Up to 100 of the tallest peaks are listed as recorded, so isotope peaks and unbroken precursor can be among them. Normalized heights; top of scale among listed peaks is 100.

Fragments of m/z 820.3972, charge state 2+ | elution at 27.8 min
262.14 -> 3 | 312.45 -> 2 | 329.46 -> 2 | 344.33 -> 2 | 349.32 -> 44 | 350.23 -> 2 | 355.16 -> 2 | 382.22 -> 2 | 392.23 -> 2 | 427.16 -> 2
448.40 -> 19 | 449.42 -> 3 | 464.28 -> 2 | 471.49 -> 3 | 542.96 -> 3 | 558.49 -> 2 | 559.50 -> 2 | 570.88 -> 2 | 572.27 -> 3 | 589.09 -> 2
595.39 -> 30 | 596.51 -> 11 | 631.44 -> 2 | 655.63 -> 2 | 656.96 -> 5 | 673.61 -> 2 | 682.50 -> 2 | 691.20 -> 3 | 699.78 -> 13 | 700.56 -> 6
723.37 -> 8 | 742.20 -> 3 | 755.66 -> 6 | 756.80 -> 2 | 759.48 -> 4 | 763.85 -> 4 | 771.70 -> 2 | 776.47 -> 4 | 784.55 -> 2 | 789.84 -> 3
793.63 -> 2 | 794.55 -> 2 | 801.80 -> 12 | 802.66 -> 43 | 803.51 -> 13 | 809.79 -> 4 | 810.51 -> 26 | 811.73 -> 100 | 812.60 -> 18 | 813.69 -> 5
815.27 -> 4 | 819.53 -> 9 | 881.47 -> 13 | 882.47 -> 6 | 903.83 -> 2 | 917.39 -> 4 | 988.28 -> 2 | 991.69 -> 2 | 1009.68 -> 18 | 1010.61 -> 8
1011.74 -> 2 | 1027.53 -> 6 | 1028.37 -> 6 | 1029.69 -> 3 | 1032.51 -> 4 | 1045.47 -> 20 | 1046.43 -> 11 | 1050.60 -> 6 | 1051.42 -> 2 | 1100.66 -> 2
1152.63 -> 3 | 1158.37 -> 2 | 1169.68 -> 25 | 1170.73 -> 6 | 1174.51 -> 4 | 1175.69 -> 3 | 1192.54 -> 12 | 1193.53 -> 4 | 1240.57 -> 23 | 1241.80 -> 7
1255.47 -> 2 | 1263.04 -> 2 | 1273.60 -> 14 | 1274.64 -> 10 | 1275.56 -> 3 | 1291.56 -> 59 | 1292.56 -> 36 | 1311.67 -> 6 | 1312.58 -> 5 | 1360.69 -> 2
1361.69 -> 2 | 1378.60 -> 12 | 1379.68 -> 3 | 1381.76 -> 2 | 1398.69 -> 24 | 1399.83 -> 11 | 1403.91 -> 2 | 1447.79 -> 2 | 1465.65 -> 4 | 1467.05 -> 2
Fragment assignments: [(262.14, "y2"), (349.32, "y3"), (448.40, "y4"), (595.39, "y5"), (723.37, "y6"), (810.51, "y7"), (881.47, "y8"), (1009.68, "y9"), (1169.68, "y10"), (1240.57, "y11"), (1311.67, "y12"), (1398.69, "y13"), (699.78, "y13++"), (763.85, "y14++"), (471.49, "b5"), (759.48, "b7"), (917.39, "b9"), (1045.47, "b10"), (1192.54, "b11"), (1291.56, "b12"), (1378.60, "b13"), (1465.65, "b14"), (991.69, "y9-H2O"), (1152.63, "y10-NH3"), (1027.53, "b10-H2O"), (1028.37, "b10-NH3"), (1174.51, "b11-H2O"), (1273.60, "b12-H2O"), (1360.69, "b13-H2O"), (811.73, "p-H2O++"), (350.23, "y3 M+1"), (449.42, "y4 M+1"), (596.51, "y5 M+1"), (882.47, "y8 M+1"), (1010.61, "y9 M+1"), (1046.43, "b10 M+1"), (1170.73, "y10 M+1"), (1193.53, "b11 M+1"), (1292.56, "b12 M+1"), (1312.58, "y12 M+1"), (1379.68, "b13 M+1"), (1399.83, "y13 M+1")]
ID: LQSAAC[+57.0215]QASQFVSSR, probability 99%
Modifications: carbamidomethylation on C6; Chemical formula: C67H110N22O24S; Error: +0.9 ppm; Residues the ladder does not order: none

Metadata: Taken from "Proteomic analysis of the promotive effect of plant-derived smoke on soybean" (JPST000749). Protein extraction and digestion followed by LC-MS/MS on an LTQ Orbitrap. Conditions of this sample: organism: Glycine max (soybean). Proteins were digested with trypsin. MS instrument: LTQ Orbitrap. Expect fragment mass errors of up to 0.5 m/z.